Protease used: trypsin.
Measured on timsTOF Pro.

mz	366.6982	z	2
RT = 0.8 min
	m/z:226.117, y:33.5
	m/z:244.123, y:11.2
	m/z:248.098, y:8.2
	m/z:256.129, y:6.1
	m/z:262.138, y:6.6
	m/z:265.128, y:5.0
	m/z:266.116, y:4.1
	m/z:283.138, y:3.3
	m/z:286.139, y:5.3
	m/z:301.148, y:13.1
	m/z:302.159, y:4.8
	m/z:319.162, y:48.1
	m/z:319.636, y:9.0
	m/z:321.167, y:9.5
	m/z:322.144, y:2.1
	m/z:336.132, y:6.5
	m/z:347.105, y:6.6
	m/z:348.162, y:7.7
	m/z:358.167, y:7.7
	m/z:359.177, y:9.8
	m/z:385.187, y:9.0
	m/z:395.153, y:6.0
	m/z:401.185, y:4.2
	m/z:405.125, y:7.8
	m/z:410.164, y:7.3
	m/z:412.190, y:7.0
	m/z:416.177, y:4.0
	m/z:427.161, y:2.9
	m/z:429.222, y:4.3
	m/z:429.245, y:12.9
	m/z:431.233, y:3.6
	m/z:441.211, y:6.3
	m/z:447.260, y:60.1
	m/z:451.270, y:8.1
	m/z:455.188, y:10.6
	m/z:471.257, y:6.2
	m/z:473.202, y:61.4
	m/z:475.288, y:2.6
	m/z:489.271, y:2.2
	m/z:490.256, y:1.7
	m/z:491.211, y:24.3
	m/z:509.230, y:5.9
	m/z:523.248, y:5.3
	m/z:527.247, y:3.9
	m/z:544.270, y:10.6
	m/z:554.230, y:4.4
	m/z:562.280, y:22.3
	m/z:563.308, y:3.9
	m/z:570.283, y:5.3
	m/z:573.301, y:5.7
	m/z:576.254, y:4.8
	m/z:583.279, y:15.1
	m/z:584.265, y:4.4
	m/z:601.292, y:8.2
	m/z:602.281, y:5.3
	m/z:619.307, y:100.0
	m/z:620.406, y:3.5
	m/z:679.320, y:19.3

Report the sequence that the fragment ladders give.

In neutral form, the 2+ precursor at m/z 366.6982 has a mass of 731.382 Da.

Beginning at water plus a proton (19.018), read the y ions from the C-terminus:
y2 262.138: +243.120 = possibly D + K, or G + W, or R + S (order not shown)
y3 319.162: +57.024 = G
y4 447.260: +128.098 = K
y5 562.280: +115.020 = D
y6 619.307: +57.027 = G
Delta (MH+ - last y): 113.08 = L/I

b series, read from the N-terminus, beginning at a proton (1.007):
b? 286.139: +285.132 = possibly E + R, or V + W (order not shown)
b? 471.257: +185.118 = possibly G + K (order not shown)
From the last b ion to the whole peptide (MH+ - H2O): 243.12 = possibly D + K, or R + S (order not shown)

Putting the steps together: LGDKG<243.120>. This is not a full sequence. Read L as L or I.

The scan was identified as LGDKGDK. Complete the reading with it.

243.120: DK, 243.122 by calculation
Whole peptide: calculated 731.381 Da, measured 731.382.

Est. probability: 99%
Peak labels:
mz,ion
262.138,y2+
286.139,b3+
301.148,y3-H2O+
319.162,y3+
416.177,DKGD internal
429.245,y4-H2O+
447.260,y4+
471.257,b5+
544.270,y5-H2O+
562.280,y5+
601.292,y6-H2O+
602.281,y6-NH3+
619.307,y6+